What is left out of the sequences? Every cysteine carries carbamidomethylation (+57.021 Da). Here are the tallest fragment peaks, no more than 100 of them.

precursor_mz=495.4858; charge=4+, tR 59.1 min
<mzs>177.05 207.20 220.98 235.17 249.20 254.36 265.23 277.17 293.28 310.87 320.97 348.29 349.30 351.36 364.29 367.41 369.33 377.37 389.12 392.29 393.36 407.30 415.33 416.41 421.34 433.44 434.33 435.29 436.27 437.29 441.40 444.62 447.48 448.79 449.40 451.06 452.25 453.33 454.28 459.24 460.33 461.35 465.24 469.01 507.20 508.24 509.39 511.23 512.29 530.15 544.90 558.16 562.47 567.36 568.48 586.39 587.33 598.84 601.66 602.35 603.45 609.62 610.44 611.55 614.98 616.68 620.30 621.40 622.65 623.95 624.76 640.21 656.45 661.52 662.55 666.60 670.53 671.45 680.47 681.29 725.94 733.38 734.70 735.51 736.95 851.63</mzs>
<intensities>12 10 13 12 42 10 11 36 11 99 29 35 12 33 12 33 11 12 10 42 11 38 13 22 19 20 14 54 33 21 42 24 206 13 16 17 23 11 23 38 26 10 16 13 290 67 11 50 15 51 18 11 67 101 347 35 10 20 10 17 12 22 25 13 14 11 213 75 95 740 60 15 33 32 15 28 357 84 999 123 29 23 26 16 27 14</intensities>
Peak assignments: y3 (392.29) | y4 (507.20) | y5 (620.30) | y5^2 (310.87) | y6 (733.38) | y8^2 (459.24) | y10^2 (586.39) | y12^2 (670.53) | b2 (277.17) | b3 (348.29) | b4 (511.23) | b10^2 (567.36) | b11^2 (623.95) | b12^2 (680.47) | b13^2 (736.95) | a2 (249.20) | y3+i (393.36) | y4+i (508.24) | b4+i (512.29) | y5+i (621.40)
Possible peptides:
* LYAYEPADTALLLDNMK, carrying a calcium ion in place of two protons (+37.947 Da) at an undetermined site	90%
Taxon: Homo sapiens | Neutral mass: 1977.914 Da

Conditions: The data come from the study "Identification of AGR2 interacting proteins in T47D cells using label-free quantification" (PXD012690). Species sampled: Homo sapiens. Experimental condition: strain: T47D; material: cell lysate pull-down eluate; medium: DMEM high glucose with 10% fetal bovine serum. Proteins were proteolysed with trypsin. Instrument = LTQ Orbitrap Velos; fragmentation = CID. Fragments were measured at unit resolution, so match them within 0.5 m/z.